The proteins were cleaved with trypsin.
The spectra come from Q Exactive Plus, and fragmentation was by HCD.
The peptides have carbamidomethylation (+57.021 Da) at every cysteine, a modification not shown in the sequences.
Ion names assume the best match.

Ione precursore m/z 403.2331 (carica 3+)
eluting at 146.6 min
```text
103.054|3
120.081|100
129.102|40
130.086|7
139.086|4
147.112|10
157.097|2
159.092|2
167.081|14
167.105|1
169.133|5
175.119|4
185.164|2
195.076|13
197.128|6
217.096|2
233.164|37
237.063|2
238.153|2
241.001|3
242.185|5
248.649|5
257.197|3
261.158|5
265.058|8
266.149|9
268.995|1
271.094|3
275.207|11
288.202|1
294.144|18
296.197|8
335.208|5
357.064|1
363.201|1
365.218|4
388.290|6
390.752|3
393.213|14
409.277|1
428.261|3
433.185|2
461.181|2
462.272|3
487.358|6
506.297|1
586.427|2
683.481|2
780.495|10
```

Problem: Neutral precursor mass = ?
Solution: 1206.677 Da, where the mass equals 3 times (m/z − 1.00728).

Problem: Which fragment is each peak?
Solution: [(147.11, "y1"), (275.21, "y2"), (388.29, "y3"), (487.36, "y4"), (586.43, "y5"), (683.48, "y6"), (261.16, "b2"), (129.10, "y1-H2O"), (130.09, "y1-NH3"), (257.20, "y2-H2O"), (233.16, "a2"), (169.13, "int. PV-CO"), (197.13, "int. PV"), (237.06, "int. PS(+79.97)-CO"), (242.19, "int. IK"), (265.06, "int. PS(+79.97)"), (296.20, "int. PVV"), (409.28, "int. PVVI"), (461.18, "int. PS(+79.97)PV"), (120.08, "F immonium")]

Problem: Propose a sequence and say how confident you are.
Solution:
1) FLPS(+79.97)PVVIKK, 0.99

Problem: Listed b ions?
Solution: b2.

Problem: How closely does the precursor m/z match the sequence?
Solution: Calculated m/z: 403.2332; error: -0.2 ppm.

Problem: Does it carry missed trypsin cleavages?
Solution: 1 altogether: after K9.